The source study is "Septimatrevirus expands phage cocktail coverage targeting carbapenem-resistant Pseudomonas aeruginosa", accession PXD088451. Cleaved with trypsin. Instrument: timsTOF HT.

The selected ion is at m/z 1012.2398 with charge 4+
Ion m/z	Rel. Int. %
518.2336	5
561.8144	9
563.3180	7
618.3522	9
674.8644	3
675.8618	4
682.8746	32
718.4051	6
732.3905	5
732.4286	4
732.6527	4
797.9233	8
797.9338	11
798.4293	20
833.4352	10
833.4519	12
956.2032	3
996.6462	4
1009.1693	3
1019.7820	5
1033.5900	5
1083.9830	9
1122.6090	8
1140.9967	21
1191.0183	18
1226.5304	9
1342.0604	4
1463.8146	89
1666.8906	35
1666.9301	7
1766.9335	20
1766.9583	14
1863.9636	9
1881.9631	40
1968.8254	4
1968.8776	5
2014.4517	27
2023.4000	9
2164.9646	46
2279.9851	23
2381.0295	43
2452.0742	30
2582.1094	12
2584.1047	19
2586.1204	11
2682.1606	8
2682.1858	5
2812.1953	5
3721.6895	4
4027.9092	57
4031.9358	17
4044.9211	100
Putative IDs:
1) LLVNDPDKQVLEVMATDPVTFHPDEDGYDAAQAFER - high
Mods: none; Formula: C178H269N45O61S; Calculated mass: 4044.9051 Da; Precursor mass error: +6.2 ppm; Explained intensity: 50%; Backbone bonds with an ion: 9 of 35; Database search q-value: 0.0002; Neutral mass: 4044.930 Da; Order taken from the database: L1-V10, P18-V19, T20-R36
Ion assignments: {"y17": 1968.8254, "y19": 2164.9646, "y20": 2279.9851, "y21": 2381.0295, "y21²⁺": 1191.0183, "y22": 2452.0742, "y22²⁺": 1226.5304, "y24": 2682.1858, "b10": 1122.6090, "b10²⁺": 561.8144, "b11²⁺": 618.3522, "b12²⁺": 682.8746, "b13": 1463.8146, "b14²⁺": 797.9338, "b15²⁺": 833.4519, "b16": 1766.9335, "b17": 1881.9631, "b17-H2O": 1863.9636, "b14²⁺ 13C": 798.4293}